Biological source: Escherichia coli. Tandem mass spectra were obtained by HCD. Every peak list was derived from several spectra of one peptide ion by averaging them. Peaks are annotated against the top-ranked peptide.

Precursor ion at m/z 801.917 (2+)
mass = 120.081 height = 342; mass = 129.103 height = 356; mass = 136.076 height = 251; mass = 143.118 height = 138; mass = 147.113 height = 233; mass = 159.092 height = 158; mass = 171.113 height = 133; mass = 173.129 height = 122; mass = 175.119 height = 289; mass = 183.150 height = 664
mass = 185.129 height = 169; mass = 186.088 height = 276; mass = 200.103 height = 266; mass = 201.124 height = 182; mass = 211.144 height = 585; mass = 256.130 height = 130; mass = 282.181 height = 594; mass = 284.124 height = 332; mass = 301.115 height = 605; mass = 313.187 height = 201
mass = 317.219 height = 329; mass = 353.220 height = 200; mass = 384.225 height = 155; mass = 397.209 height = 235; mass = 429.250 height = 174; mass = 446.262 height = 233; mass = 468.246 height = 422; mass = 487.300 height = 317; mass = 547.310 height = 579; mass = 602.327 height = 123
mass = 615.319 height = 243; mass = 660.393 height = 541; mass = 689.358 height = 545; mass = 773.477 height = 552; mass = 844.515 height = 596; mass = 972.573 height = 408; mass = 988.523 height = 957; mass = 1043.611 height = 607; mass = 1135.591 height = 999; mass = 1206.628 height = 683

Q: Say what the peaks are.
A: 120.081 imm(F) | 159.092 imm(W) | 175.119 y1 | 256.130 a3 | 282.181 PLA internal | 284.124 b3 | 313.187 QLA internal | 397.209 b4 | 429.250 PLAF internal | 468.246 b5 | 487.300 y4 | 602.327 y5 | 615.319 b6 | 689.358 y6 | 988.523 y8 | 1135.591 y9 | 1206.628 y10

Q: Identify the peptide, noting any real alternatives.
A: ADPLAFWLSDQLAR [almost certain]

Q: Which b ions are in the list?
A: b3, b4, b5 and b6.

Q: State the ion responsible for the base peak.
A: The ion y9 accounts for m/z 1135.591: the last 9 residues (FWLSDQLAR), charge 1+.